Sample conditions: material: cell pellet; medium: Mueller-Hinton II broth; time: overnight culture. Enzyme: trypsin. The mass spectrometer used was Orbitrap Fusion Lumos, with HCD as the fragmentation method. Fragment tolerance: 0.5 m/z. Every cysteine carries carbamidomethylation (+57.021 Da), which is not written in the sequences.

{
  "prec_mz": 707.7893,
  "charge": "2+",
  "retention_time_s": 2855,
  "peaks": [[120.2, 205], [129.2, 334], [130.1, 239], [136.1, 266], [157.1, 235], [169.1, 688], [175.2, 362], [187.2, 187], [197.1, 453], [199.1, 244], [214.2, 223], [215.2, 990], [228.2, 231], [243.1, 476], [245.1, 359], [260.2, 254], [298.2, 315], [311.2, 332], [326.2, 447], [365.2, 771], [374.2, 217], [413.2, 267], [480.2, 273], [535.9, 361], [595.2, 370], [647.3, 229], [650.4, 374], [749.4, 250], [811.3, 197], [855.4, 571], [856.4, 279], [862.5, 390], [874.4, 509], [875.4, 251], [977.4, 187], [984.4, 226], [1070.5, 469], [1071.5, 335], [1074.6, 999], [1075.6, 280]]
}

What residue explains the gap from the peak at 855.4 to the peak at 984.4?
With a residue mass of 129.0, glutamate (E) matches the gap of 129.0.

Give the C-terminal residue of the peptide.
Arginine [R].

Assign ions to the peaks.
* 175.2 = y1 +R
* 365.2 = y2 +W[+3.9949]
* 480.2 = y3 +D
* 595.2 = y4 +D
* 855.4 = y6 +FL
* 984.4 = y7 +E
* 187.2 = b2 +EG
* 157.1 = y1-H2O
* 169.1 = b2-H2O
* 298.2 = b3-H2O
* 413.2 = b4-H2O
* 120.2 = imm F
* 856.4 = y6 iso1

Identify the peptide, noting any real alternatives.
- EGEDEFLDDW[+3.9949]R (0.90)

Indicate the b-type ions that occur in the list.
b2.

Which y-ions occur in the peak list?
y1, y2, y3, y4, y6 and y7.

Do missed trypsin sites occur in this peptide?
No site was missed.